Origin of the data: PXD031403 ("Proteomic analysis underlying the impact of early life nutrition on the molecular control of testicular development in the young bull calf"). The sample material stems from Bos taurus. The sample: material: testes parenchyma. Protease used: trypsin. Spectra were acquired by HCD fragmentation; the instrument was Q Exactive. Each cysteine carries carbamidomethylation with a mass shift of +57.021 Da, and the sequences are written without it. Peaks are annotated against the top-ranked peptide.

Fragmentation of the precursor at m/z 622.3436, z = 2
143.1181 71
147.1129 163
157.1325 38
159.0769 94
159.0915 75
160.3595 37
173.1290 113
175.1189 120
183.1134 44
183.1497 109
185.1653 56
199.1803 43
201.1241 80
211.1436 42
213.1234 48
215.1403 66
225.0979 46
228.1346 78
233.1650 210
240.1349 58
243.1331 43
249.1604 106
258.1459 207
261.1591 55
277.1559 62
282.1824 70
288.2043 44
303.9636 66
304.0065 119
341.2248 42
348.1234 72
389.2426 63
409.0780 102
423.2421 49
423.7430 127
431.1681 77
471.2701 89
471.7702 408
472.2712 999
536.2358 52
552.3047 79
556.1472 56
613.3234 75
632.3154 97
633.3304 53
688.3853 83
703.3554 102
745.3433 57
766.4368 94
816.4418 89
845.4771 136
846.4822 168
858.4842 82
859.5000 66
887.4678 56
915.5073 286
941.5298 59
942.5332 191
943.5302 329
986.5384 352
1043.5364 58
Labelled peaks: b2 159.0769, Imm-W 159.0915, y1 175.1189, b3-18 240.1349, b3 258.1459, y2 288.2043, y5 688.3853, y7 858.4842, y8 915.5073, y9 986.5384
Putative IDs:
1) TGVAGGLWDVLR - very high, 99%
PTMs: none
Mass error: +0.5 ppm
Intensity explained: 20%
Cleavages seen: 7 of 11
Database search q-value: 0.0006